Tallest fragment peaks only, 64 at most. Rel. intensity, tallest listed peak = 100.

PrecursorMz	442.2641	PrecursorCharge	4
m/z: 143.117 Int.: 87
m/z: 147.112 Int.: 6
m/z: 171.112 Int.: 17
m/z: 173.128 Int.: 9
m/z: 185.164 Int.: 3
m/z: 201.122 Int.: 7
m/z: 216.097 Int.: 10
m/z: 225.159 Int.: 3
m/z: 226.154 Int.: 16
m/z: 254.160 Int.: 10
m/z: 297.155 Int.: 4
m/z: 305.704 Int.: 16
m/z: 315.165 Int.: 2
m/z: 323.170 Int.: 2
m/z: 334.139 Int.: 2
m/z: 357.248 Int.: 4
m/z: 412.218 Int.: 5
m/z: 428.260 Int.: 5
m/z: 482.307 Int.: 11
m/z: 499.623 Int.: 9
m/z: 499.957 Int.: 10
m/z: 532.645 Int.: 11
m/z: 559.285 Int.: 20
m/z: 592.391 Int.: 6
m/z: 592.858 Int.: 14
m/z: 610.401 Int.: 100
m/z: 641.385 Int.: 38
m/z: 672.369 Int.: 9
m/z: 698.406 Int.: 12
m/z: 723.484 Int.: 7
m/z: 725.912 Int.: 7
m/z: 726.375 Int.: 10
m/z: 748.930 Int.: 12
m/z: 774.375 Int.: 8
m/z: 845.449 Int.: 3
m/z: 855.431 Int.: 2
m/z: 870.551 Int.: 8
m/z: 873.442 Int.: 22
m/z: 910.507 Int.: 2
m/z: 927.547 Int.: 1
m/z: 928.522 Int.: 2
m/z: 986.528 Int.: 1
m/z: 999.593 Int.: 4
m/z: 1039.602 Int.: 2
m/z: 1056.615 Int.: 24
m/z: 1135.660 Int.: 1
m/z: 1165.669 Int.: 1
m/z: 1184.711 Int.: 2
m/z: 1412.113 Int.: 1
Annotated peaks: 143.117 a2+ | 147.112 y1+ | 171.112 b2+ | 173.128 internal-VT-CO | 201.122 internal-VT | 216.097 internal-TN | 226.154 internal-PK | 254.160 internal-PR | 297.155 internal-VTN-H2O | 305.704 y5++ | 315.165 internal-VTN | 334.139 internal-GEF | 357.248 y3+ | 412.218 internal-VTNP | 499.623 y13+++ | 499.957 y13+++ 13C | 532.645 y14+++ | 559.285 internal-PKGEF | 592.858 y10++ | 610.401 y5+ | 641.385 y11++ | 672.369 internal-PKGEFI | 698.406 y12++ | 723.484 y6+ | 748.930 y13++ | 870.551 y7+ | 999.593 y8+ | 1056.615 y9+ | 1184.711 y10+
Best candidate: GLVTNPKGEFIPRPIK, 0.99
PTMs: none; Formula: C82H136N22O21; Error: +1.3 ppm; Matched intensity: 83%; Bond coverage: 12 of 15; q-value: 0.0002; Protein's organism: Mycolicibacterium smegmatis; Precursor neutral mass: 1765.027 Da; Order not fixed by the main ion series: G1-L2, P12-R13, P14-I15

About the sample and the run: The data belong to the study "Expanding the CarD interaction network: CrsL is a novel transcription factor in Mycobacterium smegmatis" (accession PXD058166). Derived from Mycolicibacterium smegmatis. FLAG pull-downs were used to find interaction partners of the essential transcription factor CarD and of ApeB in Mycobacterium smegmatis. Eluates from CarD-FLAG, ApeB-FLAG and untagged wild-type strains were analysed at exponential and stationary growth phase, one run each. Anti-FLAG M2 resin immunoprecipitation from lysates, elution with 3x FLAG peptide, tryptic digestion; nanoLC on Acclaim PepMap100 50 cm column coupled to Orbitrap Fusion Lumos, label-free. Conditions of this sample: material: cells; genotype: CarD-FLAG; treatment: anhydrotetracycline induction; dose: 1 ng/mL anhydrotetracycline; time: stationary phase (24 h); medium: Middlebrook 7H9 with 0.2% glycerol and 0.05% Tween 80; extract: anti-FLAG immunoprecipitation eluate. The protease used was trypsin. Precursors were fragmented using HCD; instrument: Orbitrap Fusion Lumos.